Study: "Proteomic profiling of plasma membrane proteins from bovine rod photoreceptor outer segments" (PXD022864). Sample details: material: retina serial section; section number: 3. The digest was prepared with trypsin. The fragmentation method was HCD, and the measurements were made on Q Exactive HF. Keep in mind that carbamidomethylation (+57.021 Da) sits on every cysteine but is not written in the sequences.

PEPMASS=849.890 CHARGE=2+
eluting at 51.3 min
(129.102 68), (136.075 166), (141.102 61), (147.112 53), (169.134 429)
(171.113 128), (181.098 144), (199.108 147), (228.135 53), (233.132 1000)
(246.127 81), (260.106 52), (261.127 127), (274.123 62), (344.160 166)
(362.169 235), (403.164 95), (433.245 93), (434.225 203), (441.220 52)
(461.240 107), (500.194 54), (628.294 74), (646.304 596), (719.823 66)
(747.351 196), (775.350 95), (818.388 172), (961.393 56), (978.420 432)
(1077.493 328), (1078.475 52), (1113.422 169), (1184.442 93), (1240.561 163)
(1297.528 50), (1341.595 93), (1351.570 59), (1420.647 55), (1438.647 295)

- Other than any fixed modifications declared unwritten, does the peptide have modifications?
  Yes, it is modified: oxidation on M1.

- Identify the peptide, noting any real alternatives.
  M(ox)LPTYVCATPDGTEK
How sure: high

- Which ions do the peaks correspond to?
  * 129.10 = y1-H2O
* 136.08 = immonium Y
* 147.11 = y1
* 171.11 = int. PT-CO
* 181.10 = int. PT-H2O
* 199.11 = int. PT
* 233.13 = a2
* 260.11 = int. VC
* 261.13 = b2
* 344.16 = int. PTY-H2O
* 362.17 = int. PTY
* 434.23 = y4
* 441.22 = b4-H2O
* 461.24 = int. PTYV
* 628.29 = y6-H2O
* 646.30 = y6
* 719.82 = y13²⁺
* 747.35 = y7
* 818.39 = y8
* 961.39 = y9-NH3
* 978.42 = y9
* 1077.49 = y10
* 1240.56 = y11
* 1341.60 = y12
* 1420.65 = y13-H2O
* 1438.65 = y13

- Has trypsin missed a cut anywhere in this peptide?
  Missed cleavages: none.

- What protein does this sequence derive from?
  Hexokinase-2 (Hk2, O08528, Mus musculus), residues 511 to 525; it is shared, with other genes numbering 1.

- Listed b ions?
  b2.

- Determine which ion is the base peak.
  m/z 233.132 is labelled a2, which refers to the first 2 residues (ML), charge 1+, minus CO.